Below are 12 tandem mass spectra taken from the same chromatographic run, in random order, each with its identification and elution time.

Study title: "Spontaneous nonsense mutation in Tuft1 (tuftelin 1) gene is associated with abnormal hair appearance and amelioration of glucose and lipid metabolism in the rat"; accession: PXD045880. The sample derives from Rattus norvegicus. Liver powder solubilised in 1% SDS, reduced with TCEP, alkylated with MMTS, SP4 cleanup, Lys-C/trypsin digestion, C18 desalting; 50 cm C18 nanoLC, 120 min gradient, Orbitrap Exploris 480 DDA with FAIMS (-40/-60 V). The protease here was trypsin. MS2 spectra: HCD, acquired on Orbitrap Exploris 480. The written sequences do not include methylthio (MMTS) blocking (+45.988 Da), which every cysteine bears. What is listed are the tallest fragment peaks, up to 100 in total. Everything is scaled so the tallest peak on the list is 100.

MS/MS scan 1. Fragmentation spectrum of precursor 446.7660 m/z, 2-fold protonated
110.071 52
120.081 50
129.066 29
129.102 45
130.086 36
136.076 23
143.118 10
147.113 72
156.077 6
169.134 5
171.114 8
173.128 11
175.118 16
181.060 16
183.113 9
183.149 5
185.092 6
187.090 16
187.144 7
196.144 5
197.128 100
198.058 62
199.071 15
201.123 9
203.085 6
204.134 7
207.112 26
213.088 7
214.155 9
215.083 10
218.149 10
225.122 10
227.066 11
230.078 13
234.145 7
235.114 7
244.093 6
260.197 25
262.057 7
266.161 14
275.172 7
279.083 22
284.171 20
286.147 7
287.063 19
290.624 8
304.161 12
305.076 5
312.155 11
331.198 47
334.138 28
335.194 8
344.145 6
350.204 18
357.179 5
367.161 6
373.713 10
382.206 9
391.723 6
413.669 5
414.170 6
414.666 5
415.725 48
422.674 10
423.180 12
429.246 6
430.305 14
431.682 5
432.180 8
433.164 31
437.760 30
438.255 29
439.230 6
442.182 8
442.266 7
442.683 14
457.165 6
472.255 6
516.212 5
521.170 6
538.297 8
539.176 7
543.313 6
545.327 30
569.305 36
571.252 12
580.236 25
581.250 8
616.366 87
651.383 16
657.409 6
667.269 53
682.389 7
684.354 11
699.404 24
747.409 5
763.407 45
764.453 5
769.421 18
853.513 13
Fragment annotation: 147.113 [y1], 129.102 [y1-H2O], 130.086 [y1-NH3], 437.760 [parent-H2O²⁺], 438.255 [parent-NH3²⁺], 260.197 [y2], 136.076 [imm Y], 651.383 [y5], 225.122 [b2-NH3], 214.155 [a2], 538.297 [y4], 764.453 [y6]
Potential peptides:
  QLLDYLK (confidence 85%)
tR = 41.1 min

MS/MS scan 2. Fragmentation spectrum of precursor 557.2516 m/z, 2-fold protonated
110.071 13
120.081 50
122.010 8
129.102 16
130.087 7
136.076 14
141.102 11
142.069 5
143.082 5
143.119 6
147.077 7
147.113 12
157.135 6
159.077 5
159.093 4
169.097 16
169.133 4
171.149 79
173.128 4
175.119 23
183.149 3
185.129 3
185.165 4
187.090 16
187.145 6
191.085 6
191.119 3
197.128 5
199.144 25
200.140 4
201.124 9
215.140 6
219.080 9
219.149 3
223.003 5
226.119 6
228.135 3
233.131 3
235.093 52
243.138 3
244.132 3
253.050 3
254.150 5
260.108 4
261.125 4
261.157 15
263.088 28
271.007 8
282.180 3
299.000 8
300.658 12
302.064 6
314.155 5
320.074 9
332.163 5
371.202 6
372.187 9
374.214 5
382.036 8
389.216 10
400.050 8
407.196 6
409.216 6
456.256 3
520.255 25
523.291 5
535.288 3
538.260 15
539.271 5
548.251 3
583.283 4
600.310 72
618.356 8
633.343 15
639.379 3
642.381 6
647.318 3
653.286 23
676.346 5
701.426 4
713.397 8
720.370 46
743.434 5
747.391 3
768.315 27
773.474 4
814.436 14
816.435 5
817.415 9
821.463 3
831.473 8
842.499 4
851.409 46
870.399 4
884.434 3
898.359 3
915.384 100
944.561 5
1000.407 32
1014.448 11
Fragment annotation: 235.093 [a2], 851.409 [y7], 720.370 [y6], 1000.407 [y8], 263.088 [b2], 520.255 [y4], 129.102 [y1-H2O], 261.157 [y2], 633.343 [y5], 147.113 [y1], 389.216 [y3], 372.187 [y3-NH3], 130.087 [y1-NH3], 371.202 [y3-H2O], 314.155 [internal-MSL-H2O], 332.163 [internal-MSL], 244.132 [y2-NH3]
Potential peptides:
  LCMSLMQNK (confidence 99%)
Likely interfering peptide: VVFDDTFDR (2+, m/z 557.27): 175.119 [y1], 199.144 [b2], 538.260 [y4], 653.286 [y5], 768.315 [y6], 915.384 [y7], 1014.448 [y8]
tR = 68.1 min

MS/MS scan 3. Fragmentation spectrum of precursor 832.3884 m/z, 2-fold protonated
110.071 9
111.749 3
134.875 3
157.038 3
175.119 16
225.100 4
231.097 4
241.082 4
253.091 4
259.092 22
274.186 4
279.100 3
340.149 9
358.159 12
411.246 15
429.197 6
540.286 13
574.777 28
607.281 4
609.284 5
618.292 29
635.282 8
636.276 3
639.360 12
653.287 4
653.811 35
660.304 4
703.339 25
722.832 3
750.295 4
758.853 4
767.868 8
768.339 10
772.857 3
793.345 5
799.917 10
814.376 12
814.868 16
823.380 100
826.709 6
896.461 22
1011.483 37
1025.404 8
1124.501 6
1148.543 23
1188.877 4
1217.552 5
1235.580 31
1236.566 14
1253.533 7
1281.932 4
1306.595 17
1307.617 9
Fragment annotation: 823.380 [parent-H2O²⁺], 1011.483 [y8], 653.811 [y11²⁺], 1235.580 [y10], 618.292 [y10²⁺], 574.777 [y9²⁺], 703.339 [y12²⁺], 1148.543 [y9], 896.461 [y7], 259.092 [b2], 1306.595 [y11], 175.119 [y1], 411.246 [y3], 540.286 [y4], 639.360 [y5], 358.159 [b3], 110.071 [imm H], 340.149 [b3-H2O], 635.282 [b6-H2O], 767.868 [y13²⁺], 1025.404 [b9], 1253.533 [b11], 429.197 [b4], 1124.501 [b10], 1217.552 [y10-H2O], 609.284 [y10-H2O²⁺], 231.097 [a2], 225.100 [internal-SH], 750.295 [b7-H2O], 253.091 [internal-HD], 758.853 [y13-H2O²⁺], 653.287 [b6], 274.186 [y2], 241.082 [b2-H2O]
Potential peptides:
  EEVASHDQEVEHVR (confidence 99%)
tR = 22.3 min

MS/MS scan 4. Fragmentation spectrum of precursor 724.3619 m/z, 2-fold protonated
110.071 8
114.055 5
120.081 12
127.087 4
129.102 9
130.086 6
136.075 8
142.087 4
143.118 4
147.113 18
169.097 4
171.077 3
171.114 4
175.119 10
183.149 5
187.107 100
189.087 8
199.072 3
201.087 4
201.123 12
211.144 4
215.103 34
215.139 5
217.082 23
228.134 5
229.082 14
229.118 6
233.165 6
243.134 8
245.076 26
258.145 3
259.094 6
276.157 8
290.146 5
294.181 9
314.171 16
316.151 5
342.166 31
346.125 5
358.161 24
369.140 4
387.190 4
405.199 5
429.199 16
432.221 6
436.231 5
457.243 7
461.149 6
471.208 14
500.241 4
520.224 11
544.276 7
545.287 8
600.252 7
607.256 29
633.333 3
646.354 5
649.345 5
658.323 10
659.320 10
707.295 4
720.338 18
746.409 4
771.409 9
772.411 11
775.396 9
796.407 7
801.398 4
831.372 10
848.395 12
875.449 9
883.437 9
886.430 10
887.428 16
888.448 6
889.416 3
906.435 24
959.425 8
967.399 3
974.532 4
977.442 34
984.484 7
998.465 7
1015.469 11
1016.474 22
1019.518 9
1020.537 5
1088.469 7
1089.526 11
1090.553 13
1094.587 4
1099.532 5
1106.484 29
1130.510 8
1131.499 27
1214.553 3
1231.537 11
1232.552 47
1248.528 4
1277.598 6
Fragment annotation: 187.107 [y2-NH3], 245.076 [b2], 906.435 [y8], 358.161 [b3], 217.082 [a2], 147.113 [y1], 429.199 [b4], 314.171 [internal-EIA], 1090.553 [y10], 1019.518 [y9], 129.102 [y1-H2O], 775.396 [y7], 432.221 [y4], 130.086 [y1-NH3], 646.354 [y6], 889.416 [y8-NH3]
Potential peptides:
  DEIAIMETINNGK (confidence 99%)
Likely interfering peptide: DVTDEDLNSYFK (2+, m/z 723.33): 215.103 [b2], 294.181 [y2], 316.151 [b3], 457.243 [y3], 544.276 [y4], 658.323 [y5], 886.430 [y7], 1015.469 [y8]
tR = 81.8 min

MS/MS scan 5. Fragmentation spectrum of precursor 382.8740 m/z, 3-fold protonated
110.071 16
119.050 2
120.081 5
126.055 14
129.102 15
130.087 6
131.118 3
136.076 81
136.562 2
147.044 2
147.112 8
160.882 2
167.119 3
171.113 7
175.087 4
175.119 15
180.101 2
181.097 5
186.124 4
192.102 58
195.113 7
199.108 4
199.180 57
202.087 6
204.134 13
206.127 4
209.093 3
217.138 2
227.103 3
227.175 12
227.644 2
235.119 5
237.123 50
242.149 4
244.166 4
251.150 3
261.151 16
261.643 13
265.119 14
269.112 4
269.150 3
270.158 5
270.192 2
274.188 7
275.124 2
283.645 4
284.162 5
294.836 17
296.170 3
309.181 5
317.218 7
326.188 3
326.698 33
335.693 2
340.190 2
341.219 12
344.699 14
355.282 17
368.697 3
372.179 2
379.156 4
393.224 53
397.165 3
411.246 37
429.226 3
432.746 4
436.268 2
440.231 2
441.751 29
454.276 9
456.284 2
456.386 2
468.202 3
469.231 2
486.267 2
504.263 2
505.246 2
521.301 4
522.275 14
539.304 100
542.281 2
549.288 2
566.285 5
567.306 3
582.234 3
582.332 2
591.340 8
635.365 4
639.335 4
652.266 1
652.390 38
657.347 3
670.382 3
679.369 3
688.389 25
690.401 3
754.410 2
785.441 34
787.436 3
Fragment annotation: 136.076 [imm Y], 393.224 [y7²⁺], 237.123 [a2], 785.441 [y7], 441.751 [y8²⁺], 688.389 [y6], 294.836 [y8³⁺], 110.071 [imm H], 129.102 [y1-H2O], 344.699 [y6²⁺], 265.119 [b2], 204.134 [y2], 454.276 [y4], 147.112 [y1], 591.340 [y5], 317.218 [y3], 130.087 [y1-NH3], 566.285 [internal-PPPHH], 186.124 [y2-H2O], 639.335 [internal-PPHHLG], 429.226 [internal-PPPH], 296.170 [y5²⁺], 679.369 [internal-PPPHHL], 372.179 [internal-PHH], 436.268 [y4-H2O], 469.231 [internal-PPHH], 542.281 [internal-PHHLG], 227.644 [y4²⁺]
Potential peptides:
  YTPPPHHLGK (confidence 99%)
tR = 20.1 min

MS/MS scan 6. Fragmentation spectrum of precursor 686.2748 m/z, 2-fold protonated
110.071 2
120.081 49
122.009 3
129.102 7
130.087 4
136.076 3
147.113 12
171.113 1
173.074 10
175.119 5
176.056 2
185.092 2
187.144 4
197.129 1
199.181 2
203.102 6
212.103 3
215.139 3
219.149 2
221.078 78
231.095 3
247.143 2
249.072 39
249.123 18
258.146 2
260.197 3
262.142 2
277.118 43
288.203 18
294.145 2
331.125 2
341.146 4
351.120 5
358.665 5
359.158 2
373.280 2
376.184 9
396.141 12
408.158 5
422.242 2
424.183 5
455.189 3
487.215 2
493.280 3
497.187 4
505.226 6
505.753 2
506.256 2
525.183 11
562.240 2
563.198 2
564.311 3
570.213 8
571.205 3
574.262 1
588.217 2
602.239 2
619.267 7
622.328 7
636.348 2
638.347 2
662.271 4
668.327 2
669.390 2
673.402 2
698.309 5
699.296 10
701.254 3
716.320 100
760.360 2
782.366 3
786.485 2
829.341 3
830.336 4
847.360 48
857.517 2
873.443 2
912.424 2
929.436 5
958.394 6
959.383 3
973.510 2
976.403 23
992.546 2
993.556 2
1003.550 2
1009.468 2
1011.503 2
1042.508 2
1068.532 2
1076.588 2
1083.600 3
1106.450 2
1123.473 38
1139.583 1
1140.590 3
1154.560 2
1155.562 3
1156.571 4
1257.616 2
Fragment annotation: 716.320 [y6], 221.078 [a2], 120.081 [imm F], 847.360 [y7], 277.118 [internal-FE], 249.072 [b2], 1123.473 [y9], 976.403 [y8], 249.123 [internal-FE-CO], 396.141 [b3], 147.113 [y1], 525.183 [b4], 699.296 [y6-NH3], 376.184 [y3], 570.213 [internal-PNEND], 619.267 [y5], 129.102 [y1-H2O], 958.394 [y8-H2O], 505.226 [y4], 424.183 [y7²⁺], 358.665 [y6²⁺], 408.158 [internal-FEM], 698.309 [y6-H2O], 830.336 [y7-NH3], 497.187 [a4], 130.087 [y1-NH3], 341.146 [internal-PNE], 455.189 [internal-PNEN], 959.383 [y8-NH3], 212.103 [internal-PN], 122.009 [a1], 262.142 [y2], 247.143 [internal-VF], 359.158 [y3-NH3], 602.239 [y5-NH3], 487.215 [y4-H2O], 1106.450 [y9-NH3], 562.240 [y9²⁺], 219.149 [internal-VF-CO]
Potential peptides:
  CVFEMPNENDK (confidence 99%)
tR = 71.4 min

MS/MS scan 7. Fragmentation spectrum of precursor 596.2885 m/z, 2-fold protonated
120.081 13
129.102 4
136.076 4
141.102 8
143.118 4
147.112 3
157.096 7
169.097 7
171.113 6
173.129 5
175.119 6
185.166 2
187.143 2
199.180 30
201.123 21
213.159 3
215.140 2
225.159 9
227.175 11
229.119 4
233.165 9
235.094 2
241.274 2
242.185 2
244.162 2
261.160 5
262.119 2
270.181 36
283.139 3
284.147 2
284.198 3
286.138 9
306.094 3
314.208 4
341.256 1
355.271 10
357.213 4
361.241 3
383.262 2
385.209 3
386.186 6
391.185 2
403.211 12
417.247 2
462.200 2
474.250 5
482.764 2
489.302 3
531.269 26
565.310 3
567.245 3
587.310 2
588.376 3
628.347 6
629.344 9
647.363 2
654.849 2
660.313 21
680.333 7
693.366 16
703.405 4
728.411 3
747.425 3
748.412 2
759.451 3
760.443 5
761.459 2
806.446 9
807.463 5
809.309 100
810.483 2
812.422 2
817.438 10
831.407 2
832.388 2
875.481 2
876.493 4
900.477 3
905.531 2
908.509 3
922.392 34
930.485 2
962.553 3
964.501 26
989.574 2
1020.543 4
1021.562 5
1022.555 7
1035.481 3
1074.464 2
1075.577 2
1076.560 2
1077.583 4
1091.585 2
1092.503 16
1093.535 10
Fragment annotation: 809.309 [y7], 270.181 [b3], 922.392 [y8], 199.180 [internal-LI-CO], 531.269 [y5], 660.313 [y6], 1092.503 [y10], 403.211 [y3], 227.175 [internal-LI], 355.271 [a4], 141.102 [internal-AP-CO], 157.096 [b2], 169.097 [internal-AP], 175.119 [y1], 386.186 [y3-NH3], 171.113 [internal-GL], 474.250 [y4], 129.102 [a2], 143.118 [internal-GL-CO], 1035.481 [y9], 284.198 [internal-GLI], 383.262 [b4], 242.185 [a3]
Potential peptides:
  VGLICEGAPMR (confidence 99%)
tR = 77.2 min

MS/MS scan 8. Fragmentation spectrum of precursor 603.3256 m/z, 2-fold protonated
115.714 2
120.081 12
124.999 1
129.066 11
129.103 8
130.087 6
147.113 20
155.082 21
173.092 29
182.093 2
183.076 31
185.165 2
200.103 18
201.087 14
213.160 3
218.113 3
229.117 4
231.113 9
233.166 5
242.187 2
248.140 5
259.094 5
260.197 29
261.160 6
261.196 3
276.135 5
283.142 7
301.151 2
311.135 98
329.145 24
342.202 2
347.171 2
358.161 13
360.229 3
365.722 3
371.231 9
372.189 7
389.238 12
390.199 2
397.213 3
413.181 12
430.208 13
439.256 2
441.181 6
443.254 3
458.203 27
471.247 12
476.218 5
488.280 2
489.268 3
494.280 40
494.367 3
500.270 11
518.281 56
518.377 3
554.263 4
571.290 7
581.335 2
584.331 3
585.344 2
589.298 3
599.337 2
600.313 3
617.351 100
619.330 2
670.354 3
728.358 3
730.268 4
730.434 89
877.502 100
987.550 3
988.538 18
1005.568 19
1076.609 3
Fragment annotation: 877.502 [y7], 617.351 [y5], 311.135 [b3-H2O], 730.434 [y6], 518.281 [y4], 494.280 [y8-H2O²⁺], 183.076 [b2-H2O], 173.092 [a2], 260.197 [y2], 458.203 [b4-H2O], 329.145 [b3], 147.113 [y1], 1005.568 [y8], 988.538 [y8-NH3], 200.103 [internal-AQ], 201.087 [b2], 358.161 [internal-VEE], 389.238 [y3], 120.081 [imm F], 471.247 [internal-LVEE], 500.270 [y4-H2O], 371.231 [y3-H2O], 129.103 [y1-H2O], 571.290 [b5-H2O], 130.087 [y1-NH3], 261.160 [internal-FL], 259.094 [internal-EE], 248.140 [internal-QF-CO], 276.135 [internal-QF], 233.166 [internal-FL-CO], 476.218 [b4], 229.117 [internal-VE], 213.160 [internal-LV], 489.268 [internal-FLVE], 987.550 [y8-H2O], 589.298 [b5], 1076.609 [y9], 360.229 [internal-FLV], 365.722 [y6²⁺], 670.354 [b6-H2O], 439.256 [y7²⁺], 301.151 [a3], 242.187 [y2-H2O], 342.202 [internal-LVE], 347.171 [internal-AQF], 599.337 [y5-H2O], 185.165 [internal-LV-CO]
Potential peptides:
  EAQFLVEELK (confidence 99%)
tR = 76.1 min

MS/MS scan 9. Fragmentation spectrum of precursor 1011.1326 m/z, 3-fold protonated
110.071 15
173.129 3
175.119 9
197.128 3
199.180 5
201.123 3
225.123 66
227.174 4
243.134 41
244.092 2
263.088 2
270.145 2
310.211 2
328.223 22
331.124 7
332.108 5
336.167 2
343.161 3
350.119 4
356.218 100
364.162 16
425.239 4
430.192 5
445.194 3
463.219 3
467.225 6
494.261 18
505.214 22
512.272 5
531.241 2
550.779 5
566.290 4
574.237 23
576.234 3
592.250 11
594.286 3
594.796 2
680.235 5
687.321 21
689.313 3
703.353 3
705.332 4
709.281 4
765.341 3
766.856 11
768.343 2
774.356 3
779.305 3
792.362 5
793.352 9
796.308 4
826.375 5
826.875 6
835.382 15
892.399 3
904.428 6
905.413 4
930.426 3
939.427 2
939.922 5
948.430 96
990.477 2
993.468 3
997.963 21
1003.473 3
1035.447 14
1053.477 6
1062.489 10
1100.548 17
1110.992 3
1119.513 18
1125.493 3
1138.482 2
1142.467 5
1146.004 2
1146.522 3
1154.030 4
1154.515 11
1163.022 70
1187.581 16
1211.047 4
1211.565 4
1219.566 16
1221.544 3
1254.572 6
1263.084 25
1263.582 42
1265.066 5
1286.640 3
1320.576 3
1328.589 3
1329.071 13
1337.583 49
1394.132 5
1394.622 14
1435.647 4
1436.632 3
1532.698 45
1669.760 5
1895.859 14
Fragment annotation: 948.430 [y16²⁺], 1163.022 [y20²⁺], 1532.698 [y13], 997.963 [y17²⁺], 1119.513 [y19²⁺], 1100.548 [y9], 364.162 [internal-PEH], 1187.581 [y10], 835.382 [y14²⁺], 110.071 [imm H], 1895.859 [y16], 1154.515 [y20-NH3²⁺], 766.856 [y13²⁺], 1062.489 [y18²⁺], 175.119 [y1], 331.124 [internal-SNE], 904.428 [y7], 826.875 [y14-NH3²⁺], 467.225 [y3], 1053.477 [y18-H2O²⁺], 826.375 [y14-H2O²⁺], 1669.760 [y14], 550.779 [y9²⁺], 430.192 [internal-VSNE], 939.922 [y16-NH3²⁺], 709.281 [internal-PEHPCV], 1435.647 [y12], 566.290 [y4], 1110.992 [y19-NH3²⁺], 1286.640 [y11], 703.353 [y5], 343.161 [internal-NEV], 939.427 [y16-H2O²⁺]
Potential peptides:
  [Acetyl]-MSFSIVSNEVPEHPCVSPVSNHVYER (confidence 98%)
tR = 107.8 min

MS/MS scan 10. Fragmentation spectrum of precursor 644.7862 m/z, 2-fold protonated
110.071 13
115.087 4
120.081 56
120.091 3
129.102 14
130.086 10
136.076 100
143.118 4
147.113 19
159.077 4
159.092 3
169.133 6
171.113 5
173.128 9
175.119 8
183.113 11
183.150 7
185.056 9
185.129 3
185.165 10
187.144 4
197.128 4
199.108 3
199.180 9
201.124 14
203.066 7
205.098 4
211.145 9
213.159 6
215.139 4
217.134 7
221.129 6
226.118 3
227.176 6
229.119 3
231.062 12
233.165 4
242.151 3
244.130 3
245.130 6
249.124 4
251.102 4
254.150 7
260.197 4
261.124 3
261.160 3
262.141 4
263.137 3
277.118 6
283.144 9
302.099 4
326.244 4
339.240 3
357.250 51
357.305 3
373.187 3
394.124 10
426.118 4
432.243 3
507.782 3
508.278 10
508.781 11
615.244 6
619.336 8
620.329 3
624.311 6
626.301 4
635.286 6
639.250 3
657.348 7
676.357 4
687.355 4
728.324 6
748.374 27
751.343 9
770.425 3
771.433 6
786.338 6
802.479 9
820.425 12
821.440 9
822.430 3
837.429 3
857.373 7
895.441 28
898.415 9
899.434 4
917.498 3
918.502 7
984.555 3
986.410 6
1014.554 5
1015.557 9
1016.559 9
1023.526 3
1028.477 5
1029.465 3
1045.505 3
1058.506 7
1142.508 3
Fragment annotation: 136.076 [imm Y], 120.081 [imm F], 357.250 [y3], 895.441 [y7], 748.374 [y6], 147.113 [y1], 129.102 [y1-H2O], 231.062 [b2], 394.124 [b3], 130.086 [y1-NH3], 211.145 [internal-IP], 619.336 [y5], 203.066 [a2], 183.150 [internal-IP-CO], 1058.506 [y8], 277.118 [internal-FE], 426.118 [internal-FEC], 249.124 [internal-FE-CO], 260.197 [y2], 339.240 [y3-H2O]
Potential peptides:
  DDYFECIPLK (confidence 99%)
tR = 111.2 min

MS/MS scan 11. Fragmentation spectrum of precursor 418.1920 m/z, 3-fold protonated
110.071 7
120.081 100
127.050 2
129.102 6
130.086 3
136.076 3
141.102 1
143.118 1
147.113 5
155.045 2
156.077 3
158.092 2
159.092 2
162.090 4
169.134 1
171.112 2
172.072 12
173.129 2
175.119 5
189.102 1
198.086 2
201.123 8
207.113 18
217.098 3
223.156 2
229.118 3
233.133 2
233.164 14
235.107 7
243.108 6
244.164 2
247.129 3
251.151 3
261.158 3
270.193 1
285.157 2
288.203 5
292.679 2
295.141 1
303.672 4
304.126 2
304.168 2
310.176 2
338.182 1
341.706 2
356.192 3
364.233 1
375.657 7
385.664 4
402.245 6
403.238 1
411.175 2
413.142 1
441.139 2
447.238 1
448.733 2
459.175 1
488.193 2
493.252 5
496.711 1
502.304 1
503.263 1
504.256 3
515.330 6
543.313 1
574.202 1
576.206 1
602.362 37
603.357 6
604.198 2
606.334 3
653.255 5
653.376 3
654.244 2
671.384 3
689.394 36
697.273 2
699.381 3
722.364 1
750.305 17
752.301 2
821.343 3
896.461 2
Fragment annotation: 120.081 [imm F], 750.305 [y6], 233.164 [a2], 172.072 [internal-GN], 375.657 [y6²⁺], 110.071 [imm H], 243.108 [internal-GNA], 129.102 [y1-H2O], 147.113 [y1], 653.255 [y5], 136.076 [imm Y], 130.086 [y1-NH3], 821.343 [y7], 261.158 [b2], 356.192 [internal-LGNA], 504.256 [y4], 604.198 [internal-PCGHY], 285.157 [internal-LGN], 310.176 [y2], 411.175 [y7²⁺], 441.139 [internal-PCGH], 488.193 [y9-NH3²⁺], 171.112 [internal-LG], 143.118 [internal-LG-CO], 496.711 [y9²⁺], 447.238 [y3], 503.263 [b5]
Potential peptides:
  FLGNAPCGHYK (confidence 99%)
tR = 46.8 min

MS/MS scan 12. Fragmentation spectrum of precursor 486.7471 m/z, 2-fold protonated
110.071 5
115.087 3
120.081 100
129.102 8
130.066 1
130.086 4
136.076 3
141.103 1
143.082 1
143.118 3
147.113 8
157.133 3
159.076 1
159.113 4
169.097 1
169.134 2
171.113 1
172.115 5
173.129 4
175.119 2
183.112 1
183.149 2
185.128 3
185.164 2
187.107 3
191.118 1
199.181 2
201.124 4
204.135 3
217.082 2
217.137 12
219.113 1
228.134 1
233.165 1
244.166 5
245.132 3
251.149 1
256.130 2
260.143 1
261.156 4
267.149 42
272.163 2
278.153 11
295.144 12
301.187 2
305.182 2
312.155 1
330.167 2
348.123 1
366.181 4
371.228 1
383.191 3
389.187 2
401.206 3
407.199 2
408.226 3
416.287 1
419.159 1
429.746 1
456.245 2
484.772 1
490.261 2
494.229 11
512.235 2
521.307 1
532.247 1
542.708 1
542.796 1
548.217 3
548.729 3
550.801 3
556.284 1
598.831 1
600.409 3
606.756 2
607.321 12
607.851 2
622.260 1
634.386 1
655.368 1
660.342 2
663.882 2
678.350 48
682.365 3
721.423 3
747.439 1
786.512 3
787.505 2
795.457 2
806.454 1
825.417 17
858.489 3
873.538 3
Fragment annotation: 120.081 [imm F], 678.350 [y6], 267.149 [a2], 825.417 [y7], 295.144 [b2], 278.153 [y2], 494.229 [y4], 129.102 [y1-H2O], 147.113 [y1], 130.086 [y1-NH3], 173.129 [internal-LS-CO], 366.181 [b3], 201.124 [internal-LS], 401.206 [internal-ALSE], 185.128 [internal-AL], 157.133 [internal-AL-CO], 217.082 [internal-SE], 389.187 [y3-H2O], 407.199 [y3], 660.342 [y6-H2O], 330.167 [internal-LSE], 219.113 [internal-FA], 191.118 [internal-FA-CO], 312.155 [internal-LSE-H2O], 183.112 [internal-LS-H2O], 348.123 [internal-SEM], 260.143 [y2-H2O]
Potential peptides:
  FFALSEMK (confidence 99%)
Likely interfering peptide: VSSVLALVGK (2+, m/z 486.81): 187.107 [b2], 204.135 [y2], 416.287 [y4], 600.409 [y6], 786.512 [y8], 873.538 [y9]
tR = 72.4 min